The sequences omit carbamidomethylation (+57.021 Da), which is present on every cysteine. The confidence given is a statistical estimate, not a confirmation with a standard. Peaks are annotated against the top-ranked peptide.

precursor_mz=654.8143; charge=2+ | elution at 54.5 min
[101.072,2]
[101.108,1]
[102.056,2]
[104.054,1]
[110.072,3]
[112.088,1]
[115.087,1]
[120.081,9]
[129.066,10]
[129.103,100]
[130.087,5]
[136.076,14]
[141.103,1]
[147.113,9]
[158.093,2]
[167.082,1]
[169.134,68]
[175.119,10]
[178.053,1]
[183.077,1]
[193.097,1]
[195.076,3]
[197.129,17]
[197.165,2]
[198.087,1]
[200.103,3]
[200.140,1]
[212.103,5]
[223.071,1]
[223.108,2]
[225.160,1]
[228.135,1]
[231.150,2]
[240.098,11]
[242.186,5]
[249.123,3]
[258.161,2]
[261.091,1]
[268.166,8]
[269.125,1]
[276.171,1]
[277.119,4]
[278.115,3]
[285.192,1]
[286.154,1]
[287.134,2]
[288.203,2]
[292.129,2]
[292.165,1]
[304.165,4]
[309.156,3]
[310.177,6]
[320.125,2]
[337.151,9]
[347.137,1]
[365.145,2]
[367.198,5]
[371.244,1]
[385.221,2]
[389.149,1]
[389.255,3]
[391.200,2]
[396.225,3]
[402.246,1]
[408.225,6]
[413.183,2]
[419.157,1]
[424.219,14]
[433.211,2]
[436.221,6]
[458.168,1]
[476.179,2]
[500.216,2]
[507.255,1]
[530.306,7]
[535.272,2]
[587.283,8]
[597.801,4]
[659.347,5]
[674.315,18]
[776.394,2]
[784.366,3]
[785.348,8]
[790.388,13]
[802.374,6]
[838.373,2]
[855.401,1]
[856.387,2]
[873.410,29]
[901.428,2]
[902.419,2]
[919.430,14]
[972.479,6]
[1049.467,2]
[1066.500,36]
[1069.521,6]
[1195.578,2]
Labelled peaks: 101.072: Imm-Q, 101.108: Imm-K, 129.103: y1-H2O, 130.087: y1-NH3, 136.076: Imm-Y, 147.113: y1, 212.103: a2, 223.071: b2-NH3, 240.098: b2, 268.166: PVA internal, 269.125: AQS-H2O internal, 278.115: YGG internal, 287.134: AQS internal, 292.165: y2-H2O, 309.156: a3, 310.177: y2, 320.125: b3-NH3, 337.151: b3, 365.145: SYGG internal, 367.198: y3, 396.225: QPVA internal, 408.225: a4, 424.219: y4, 436.221: b4, 507.255: b5, 535.272: y10²⁺, 587.283: y5, 674.315: y6, 784.366: y7-H2O, 785.348: y7-NH3, 802.374: y7, 855.401: y8-H2O, 856.387: y8-NH3, 873.410: y8, 972.479: y9
Matches:
1) [Gln->pyro-Glu]-QQPVAQSYGGYK, 0.99
Modifications: cyclisation to pyroglutamate on the N-terminus; Chemical formula: C59H85N15O19; Calculated mass: 1307.6146 Da; Mass error: -0.4 ppm; Share of listed intensity explained: 51%; Backbone bonds with an ion: 10 of 11; Protein's organism: Homo sapiens

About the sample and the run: Sample source (organism): Homo sapiens. Recorded for this sample: material: peripheral blood mononuclear cells; treatment: inflammatory stimulation plus dexamethasone; extract: nuclear proteins; method: Q Exactive LC-MS/MS. Method used for fragmentation: HCD.